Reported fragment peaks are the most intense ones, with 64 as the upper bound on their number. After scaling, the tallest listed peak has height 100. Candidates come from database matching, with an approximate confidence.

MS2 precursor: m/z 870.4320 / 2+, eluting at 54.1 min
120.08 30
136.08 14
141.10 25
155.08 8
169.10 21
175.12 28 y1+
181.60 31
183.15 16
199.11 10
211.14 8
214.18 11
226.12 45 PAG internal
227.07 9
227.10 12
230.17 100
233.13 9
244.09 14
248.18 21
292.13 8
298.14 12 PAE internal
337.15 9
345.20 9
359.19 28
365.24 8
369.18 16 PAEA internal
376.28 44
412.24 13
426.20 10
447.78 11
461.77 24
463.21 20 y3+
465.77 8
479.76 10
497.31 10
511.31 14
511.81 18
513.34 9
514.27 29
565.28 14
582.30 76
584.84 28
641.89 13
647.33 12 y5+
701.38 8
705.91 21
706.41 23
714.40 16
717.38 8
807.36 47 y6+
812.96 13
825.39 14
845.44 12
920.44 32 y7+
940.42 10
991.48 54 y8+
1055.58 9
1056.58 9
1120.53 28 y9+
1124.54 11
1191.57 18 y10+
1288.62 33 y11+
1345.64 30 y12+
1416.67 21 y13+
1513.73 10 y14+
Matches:
1. (ac)-ALPAGPAEAIC(cam)ALC(cam)QR - 99%
Modified residues: acetylation on the N-terminus, carbamidomethylation on C11 and carbamidomethylation on C14
Formula: C73H122N22O23S2
Calculated mass: 1738.8495 Da
Intensity explained: 31%
Cleavages seen: 12 of 15
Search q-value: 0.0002
From protein: E3 ubiquitin-protein ligase RNF187 (Rnf187, D3Z8N2)
Location: 2-17
Species: Rattus norvegicus
Neutral mass: 1738.849 Da
Order taken from the database: A1-L2, A12-L13, C14-Q15

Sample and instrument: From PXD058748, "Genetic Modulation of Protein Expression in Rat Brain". Species: Rattus norvegicus. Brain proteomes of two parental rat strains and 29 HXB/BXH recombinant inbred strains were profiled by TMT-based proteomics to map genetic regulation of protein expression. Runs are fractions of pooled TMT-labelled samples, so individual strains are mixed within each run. Sample details: material: whole brain. Proteolysis was carried out with trypsin. Setup: Orbitrap Fusion, HCD.